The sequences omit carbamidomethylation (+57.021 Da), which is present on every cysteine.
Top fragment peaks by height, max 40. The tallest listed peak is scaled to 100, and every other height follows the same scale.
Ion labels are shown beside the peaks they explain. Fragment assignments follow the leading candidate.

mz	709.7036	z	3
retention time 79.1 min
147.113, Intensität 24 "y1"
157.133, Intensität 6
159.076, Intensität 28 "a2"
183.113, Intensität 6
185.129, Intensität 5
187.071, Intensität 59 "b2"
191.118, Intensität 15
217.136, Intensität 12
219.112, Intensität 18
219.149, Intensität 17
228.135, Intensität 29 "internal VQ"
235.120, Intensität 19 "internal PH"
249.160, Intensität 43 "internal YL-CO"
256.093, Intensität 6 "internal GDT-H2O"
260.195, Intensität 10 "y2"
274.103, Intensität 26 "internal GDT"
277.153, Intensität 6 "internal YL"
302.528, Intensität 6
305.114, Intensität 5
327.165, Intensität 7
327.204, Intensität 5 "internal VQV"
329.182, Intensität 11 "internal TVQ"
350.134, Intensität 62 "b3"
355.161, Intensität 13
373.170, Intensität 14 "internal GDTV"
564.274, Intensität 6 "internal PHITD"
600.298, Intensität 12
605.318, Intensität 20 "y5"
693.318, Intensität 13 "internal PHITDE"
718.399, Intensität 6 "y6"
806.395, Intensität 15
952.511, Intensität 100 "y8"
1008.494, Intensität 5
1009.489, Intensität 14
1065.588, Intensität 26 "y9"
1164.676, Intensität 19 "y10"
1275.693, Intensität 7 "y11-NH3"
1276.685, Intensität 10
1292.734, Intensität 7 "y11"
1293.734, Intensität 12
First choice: GEYLGDTVQVIPHITDEIK
Confidence in the match: confident, 99%
Mods: none; Formula: C95H151N23O32; Calculated monoisotopic mass: 2126.0895 Da; Precursor mass error: -0.3 ppm; Cleavages seen: 10 of 18; Observed mass: 2126.089 Da

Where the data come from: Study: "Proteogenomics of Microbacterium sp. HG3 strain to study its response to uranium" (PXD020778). Organism(s): Microbacterium sp. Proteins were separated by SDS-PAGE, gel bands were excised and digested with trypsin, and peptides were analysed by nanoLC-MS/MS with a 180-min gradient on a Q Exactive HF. The peptides result from digestion with trypsin. Mass spectrometer used: Q Exactive HF.